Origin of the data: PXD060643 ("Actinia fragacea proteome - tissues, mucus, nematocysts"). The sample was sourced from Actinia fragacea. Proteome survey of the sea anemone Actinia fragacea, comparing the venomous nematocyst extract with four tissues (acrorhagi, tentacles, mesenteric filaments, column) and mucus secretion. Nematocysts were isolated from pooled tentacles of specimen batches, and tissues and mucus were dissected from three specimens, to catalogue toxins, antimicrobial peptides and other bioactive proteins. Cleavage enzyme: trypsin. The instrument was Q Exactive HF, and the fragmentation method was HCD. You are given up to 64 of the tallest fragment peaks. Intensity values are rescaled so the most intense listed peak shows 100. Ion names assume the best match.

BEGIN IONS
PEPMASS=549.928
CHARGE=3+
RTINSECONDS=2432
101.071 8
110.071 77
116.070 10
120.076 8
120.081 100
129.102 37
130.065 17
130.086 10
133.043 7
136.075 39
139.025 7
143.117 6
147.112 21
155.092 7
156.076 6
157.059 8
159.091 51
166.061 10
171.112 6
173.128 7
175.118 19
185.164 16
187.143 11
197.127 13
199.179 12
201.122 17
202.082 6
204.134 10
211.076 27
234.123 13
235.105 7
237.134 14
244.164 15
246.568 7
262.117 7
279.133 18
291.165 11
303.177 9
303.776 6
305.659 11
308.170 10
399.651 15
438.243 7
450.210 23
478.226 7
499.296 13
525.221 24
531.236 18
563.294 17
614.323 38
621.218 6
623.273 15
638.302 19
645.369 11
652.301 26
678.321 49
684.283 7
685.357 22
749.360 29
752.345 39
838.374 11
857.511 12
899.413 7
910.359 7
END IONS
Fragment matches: y1 (175.118), y2 (303.177), y3 (450.210), y4 (563.294), y5 (678.321), y6 (749.360), b2 (237.134), b3 (308.170), b5 (525.221), b6 (638.302), b7 (752.345), b8 (899.413), y4-CH4SO (499.296), y5-CH4SO (614.323), y6-CH4SO (685.357), imm. Q (101.071), imm. H (110.071), imm. F (120.081), imm. C(cam) (133.043)
Match: VHAC[+57.0215]GLNFADLM[+15.9949]QR (99%)
Formula: C69H110N22O21S2
Calculated monoisotopic mass: 1646.7657 Da
Explained intensity: 47%
Bond coverage: 11 of 13
From protein: Synaptic vesicle membrane protein VAT-1 homolog (LOC116295166, A0A6P8I1L8)